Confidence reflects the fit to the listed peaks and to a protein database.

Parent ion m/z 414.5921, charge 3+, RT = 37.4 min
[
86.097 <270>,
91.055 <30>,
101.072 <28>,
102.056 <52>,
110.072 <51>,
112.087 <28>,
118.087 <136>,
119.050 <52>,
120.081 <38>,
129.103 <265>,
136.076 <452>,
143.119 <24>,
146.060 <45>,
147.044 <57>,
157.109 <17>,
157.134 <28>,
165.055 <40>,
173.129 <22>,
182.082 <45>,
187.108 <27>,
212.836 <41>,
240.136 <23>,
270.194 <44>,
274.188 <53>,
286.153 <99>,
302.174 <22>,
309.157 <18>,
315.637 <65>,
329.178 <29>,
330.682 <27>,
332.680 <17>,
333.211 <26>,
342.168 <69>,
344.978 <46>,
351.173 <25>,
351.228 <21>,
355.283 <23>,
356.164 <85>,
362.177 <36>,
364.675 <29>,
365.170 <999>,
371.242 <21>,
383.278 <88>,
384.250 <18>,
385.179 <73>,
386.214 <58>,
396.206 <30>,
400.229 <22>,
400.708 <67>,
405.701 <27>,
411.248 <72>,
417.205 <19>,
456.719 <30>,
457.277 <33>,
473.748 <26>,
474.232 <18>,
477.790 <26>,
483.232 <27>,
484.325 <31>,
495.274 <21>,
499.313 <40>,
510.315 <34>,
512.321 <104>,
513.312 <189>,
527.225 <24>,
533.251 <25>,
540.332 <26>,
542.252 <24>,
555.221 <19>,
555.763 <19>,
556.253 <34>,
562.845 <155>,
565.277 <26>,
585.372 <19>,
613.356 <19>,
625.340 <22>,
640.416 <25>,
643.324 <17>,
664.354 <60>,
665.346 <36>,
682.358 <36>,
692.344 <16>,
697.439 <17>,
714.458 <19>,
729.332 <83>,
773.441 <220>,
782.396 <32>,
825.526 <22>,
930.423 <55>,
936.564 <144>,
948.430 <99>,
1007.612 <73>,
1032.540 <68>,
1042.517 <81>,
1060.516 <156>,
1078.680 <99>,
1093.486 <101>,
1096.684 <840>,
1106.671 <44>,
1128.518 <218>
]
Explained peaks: 86.097 imm. L/I | 513.312 b9^2 | 562.845 b10^2 | 936.564 b8-H2O | 118.087 y1 | 512.321 b4 | 383.278 b3 | 1007.612 b9-H2O | 102.056 imm. E | 270.194 b2 | 1106.671 b10-H2O | 484.325 a4 | 112.087 imm. R-NH3 | 477.790 b8^2 | 640.416 b5 | 355.283 a3 | 697.439 b6
Putative peptide: RLLEKGKEAVV
Chance of being right: 0.99
PTMs: none
Calculated mass: 1240.7503 Da
Bond coverage: 8 of 10
Source protein: Probable ATP-dependent RNA helicase DDX27 (DDX27, Q96GQ7)
Position in protein: 604-614
Order not shown by the fragments: R1-L2, K7-E8

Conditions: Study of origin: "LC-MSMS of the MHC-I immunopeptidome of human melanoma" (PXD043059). Organism(s): Homo sapiens. The sample: extract: MHC class I immunoprecipitated peptides. Digestion: none; peptides measured without protease treatment. Source instrument: orbitrap.